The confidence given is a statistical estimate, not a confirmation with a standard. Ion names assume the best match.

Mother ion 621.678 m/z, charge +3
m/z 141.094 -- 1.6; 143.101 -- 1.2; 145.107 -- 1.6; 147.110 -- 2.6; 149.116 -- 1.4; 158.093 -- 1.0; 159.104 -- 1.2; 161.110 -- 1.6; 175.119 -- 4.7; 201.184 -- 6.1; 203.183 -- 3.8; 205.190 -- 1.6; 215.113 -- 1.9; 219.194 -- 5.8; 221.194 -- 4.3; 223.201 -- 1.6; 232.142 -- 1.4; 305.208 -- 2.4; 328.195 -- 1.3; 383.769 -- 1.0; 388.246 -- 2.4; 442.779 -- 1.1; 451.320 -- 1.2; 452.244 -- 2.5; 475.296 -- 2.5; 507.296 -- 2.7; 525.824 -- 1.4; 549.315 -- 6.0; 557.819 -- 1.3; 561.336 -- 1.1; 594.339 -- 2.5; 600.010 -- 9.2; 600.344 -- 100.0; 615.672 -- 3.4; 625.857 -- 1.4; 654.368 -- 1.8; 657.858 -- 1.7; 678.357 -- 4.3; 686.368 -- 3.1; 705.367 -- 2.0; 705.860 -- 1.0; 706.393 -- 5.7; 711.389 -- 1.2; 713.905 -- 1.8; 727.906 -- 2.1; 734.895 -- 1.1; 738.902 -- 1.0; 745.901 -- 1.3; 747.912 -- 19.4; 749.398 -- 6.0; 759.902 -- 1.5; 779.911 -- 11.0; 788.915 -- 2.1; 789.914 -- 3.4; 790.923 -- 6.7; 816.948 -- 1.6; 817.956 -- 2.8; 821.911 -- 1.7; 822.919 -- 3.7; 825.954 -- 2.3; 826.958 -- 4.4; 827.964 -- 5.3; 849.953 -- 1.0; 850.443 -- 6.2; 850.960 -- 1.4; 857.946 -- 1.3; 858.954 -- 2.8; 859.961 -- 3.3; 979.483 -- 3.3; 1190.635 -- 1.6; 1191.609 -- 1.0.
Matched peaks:
- y1, 175.12
- y2, 232.14
- y5, 549.32
- y6, 678.36
- y7, 749.40
- y8, 850.44
- y9, 979.48
- y10^2, 706.39
- b1, 452.24
- b2^2, 442.78
- b3^2, 507.30
- b4^2, 557.82
- b6^2, 657.86
- b7^2, 686.37
- b8^2, 759.90
- y1-NH3, 158.09
- y2-NH3, 215.11
- y3-NH3, 328.20
- p-CH4SO^3, 600.34
- p-H2O^3, 615.67
Best candidate: [iTRAQ8plex]-M[Oxidation]K[iTRAQ8plex]ETAEGFLGR (prob. 0.99)
Modifications: an iTRAQ 8-plex tag on the N-terminus, oxidation on M1 and an iTRAQ 8-plex tag on K2
Intensity explained: 52%
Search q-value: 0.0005
Protein: Heat shock protein 70 (PTTT1_LOCUS3339, A0A8J9X113)
Measured neutral mass: 1862.012 Da
Order not shown by the fragments: none

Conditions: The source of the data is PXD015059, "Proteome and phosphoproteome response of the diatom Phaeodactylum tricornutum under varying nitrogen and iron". The sample was taken from Phaeodactylum tricornutum. Recorded for this sample: material: cells. enzyme=trypsin. Acquired on LTQ Orbitrap Velos.